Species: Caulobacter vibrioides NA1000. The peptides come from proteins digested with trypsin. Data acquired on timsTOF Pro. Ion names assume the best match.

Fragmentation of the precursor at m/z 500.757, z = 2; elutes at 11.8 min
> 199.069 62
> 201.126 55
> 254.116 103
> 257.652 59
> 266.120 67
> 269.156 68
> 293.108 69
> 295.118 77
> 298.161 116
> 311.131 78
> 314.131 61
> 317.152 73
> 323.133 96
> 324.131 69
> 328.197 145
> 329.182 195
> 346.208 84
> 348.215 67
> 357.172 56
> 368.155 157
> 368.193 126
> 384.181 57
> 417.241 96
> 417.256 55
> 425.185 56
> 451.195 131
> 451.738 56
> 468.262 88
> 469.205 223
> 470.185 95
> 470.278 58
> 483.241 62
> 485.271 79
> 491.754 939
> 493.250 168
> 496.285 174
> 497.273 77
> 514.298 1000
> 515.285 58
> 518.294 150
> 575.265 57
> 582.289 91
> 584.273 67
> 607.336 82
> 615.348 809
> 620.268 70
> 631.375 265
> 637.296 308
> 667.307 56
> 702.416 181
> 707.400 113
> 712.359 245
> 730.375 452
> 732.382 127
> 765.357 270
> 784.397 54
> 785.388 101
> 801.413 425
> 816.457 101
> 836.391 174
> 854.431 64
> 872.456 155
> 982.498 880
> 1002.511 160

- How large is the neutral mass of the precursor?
  999.499 Da, from (m/z − 1.00728) × 2.

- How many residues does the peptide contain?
  It contains 10 residues.

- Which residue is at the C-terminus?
  K (lysine).

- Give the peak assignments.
  201.13 [y_2-NH3]; 254.12 [b_3-NH3]; 257.65 [y_5++]; 328.20 [y_3-H2O]; 329.18 [y_3-NH3]; 346.21 [y_3]; 357.17 [y_7-NH3++]; 368.16 [b_4-H2O]; 368.19 [internal-PAQA]; 417.24 [y_4]; 469.21 [b_5-H2O]; 470.19 [b_5-NH3]; 491.75 [precursor-H2O++]; 497.27 [y_5-NH3]; 514.30 [y_5]; 584.27 [b_6]; 615.35 [y_6]; 637.30 [b_7-H2O]; 712.36 [y_7-H2O]; 730.38 [y_7]; 765.36 [b_8-H2O]; 784.40 [y_8-NH3]; 801.41 [y_8]; 836.39 [b_9-H2O]; 854.43 [y_9-H2O]; 872.46 [y_9]

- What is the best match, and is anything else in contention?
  {"QAADTPAQAK": "confident, 99%"}

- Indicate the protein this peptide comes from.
  Cytochrome c-type biogenesis protein ccmI (CCNA_02850, A0A0H3CBP2), residues 357 to 366.

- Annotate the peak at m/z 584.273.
  m/z 584.273: b_6, the first 6 residues (QAADTP), charge 1+.